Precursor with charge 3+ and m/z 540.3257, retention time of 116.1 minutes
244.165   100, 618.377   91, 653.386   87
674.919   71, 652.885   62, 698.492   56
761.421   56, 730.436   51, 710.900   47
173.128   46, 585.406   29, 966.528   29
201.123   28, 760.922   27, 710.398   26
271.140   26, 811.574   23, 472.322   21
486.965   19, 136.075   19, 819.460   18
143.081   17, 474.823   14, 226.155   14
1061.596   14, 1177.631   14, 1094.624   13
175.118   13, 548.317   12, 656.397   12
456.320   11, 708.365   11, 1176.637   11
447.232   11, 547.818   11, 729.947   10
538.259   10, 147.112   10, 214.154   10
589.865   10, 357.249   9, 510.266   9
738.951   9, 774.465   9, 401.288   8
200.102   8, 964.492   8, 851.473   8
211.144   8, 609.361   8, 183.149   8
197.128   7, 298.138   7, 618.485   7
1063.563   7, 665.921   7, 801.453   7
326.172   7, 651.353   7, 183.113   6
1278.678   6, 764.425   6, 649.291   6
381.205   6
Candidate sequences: {"AAQIGTEHILIAILR": "99%"}
Modifications: none
Formula: C73H127N21O20
Theoretical neutral mass: 1617.9566 Da
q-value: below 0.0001
Assigned peaks:
244.165   100 = n/a, 618.377   91 = y11++, 653.386   87 = n/a
674.919   71 = y12++, 652.885   62 = n/a, 698.492   56 = y6+
761.421   56 = n/a, 730.436   51 = y13-NH3++, 710.900   47 = n/a
173.128   46 = n/a, 585.406   29 = y5+, 966.528   29 = n/a
201.123   28 = n/a, 760.922   27 = n/a, 710.398   26 = n/a
271.140   26 = b3+, 811.574   23 = y7+, 472.322   21 = y4+
486.965   19 = n/a, 136.075   19 = n/a, 819.460   18 = n/a
143.081   17 = b2+, 474.823   14 = y8++, 226.155   14 = n/a
1061.596   14 = n/a, 1177.631   14 = n/a, 1094.624   13 = n/a
175.118   13 = y1+, 548.317   12 = n/a, 656.397   12 = n/a
456.320   11 = n/a, 708.365   11 = n/a, 1176.637   11 = n/a
447.232   11 = n/a, 547.818   11 = n/a, 729.947   10 = y13-H2O++
538.259   10 = n/a, 147.112   10 = n/a, 214.154   10 = n/a
589.865   10 = y10++, 357.249   9 = n/a, 510.266   9 = n/a
738.951   9 = y13++, 774.465   9 = y14++, 401.288   8 = y3+
200.102   8 = n/a, 964.492   8 = n/a, 851.473   8 = n/a
211.144   8 = n/a, 609.361   8 = n/a, 183.149   8 = n/a
197.128   7 = n/a, 298.138   7 = n/a, 618.485   7 = n/a
1063.563   7 = n/a, 665.921   7 = y12-H2O++, 801.453   7 = n/a
326.172   7 = n/a, 651.353   7 = n/a, 183.113   6 = n/a
1278.678   6 = n/a, 764.425   6 = n/a, 649.291   6 = n/a
381.205   6 = n/a
Another precursor seems to contribute: VTDPLKFYAEVIPK (3+, m/z 540.64): y1+ 147.112; b2+ 201.123; y2+ 244.165; y3+ 357.249; y4+ 456.320; y6+ 656.397; b7+ 801.453; y7+ 819.460; y8+ 966.528; y9+ 1094.624

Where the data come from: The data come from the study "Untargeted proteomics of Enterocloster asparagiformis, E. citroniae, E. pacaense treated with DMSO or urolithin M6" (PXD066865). Sample details: material: cell lysate; treatment: vehicle (DMSO); time: 4 h. Cleaved with trypsin. Data were collected on Orbitrap Fusion.